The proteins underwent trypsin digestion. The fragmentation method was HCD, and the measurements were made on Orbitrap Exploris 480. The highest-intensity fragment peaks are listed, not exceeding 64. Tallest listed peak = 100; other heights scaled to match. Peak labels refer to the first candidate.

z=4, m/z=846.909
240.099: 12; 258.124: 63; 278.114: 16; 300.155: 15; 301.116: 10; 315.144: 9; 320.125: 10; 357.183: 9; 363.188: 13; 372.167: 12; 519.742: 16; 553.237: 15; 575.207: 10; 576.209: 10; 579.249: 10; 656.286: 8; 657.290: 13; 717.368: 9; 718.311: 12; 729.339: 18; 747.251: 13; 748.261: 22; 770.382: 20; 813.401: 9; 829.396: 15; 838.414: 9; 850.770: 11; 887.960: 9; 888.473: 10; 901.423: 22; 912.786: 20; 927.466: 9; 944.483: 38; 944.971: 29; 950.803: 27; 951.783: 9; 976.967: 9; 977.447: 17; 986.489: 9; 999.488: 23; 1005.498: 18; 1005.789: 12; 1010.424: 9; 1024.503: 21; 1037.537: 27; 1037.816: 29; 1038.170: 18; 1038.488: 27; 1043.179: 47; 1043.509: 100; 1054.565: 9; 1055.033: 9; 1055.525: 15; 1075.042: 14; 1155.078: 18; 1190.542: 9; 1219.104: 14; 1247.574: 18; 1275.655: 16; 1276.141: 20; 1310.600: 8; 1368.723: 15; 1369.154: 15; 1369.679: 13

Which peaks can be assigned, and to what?
b2 = 258.12, int GGY = 278.11, int GEL = 300.16, int NGE = 301.12, b3 = 315.14, int GDF = 320.13, y3 = 363.19, b4 = 372.17, y8++ = 519.74, y5 = 657.29, y12++ = 729.34, y6 = 770.38, b15-NH3++ = 813.40, y22+++ = 850.77, y7 = 901.42, y24+++ = 912.79, y25+++ = 950.80, y17++ = 976.97, y8 = 1038.49, y28+++ = 1043.18, y28+++ isotope = 1043.51, y18++ = 1055.03, y20++ = 1155.08, y21++ = 1219.10, y22++ = 1275.66, y11 = 1310.60

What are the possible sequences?
AWGGYNGELQSLRPILGDFSNAHMIMYSEK - 99%

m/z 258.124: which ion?
That peak, m/z 258.124, is b2: the first 2 residues (AW), charge 1+.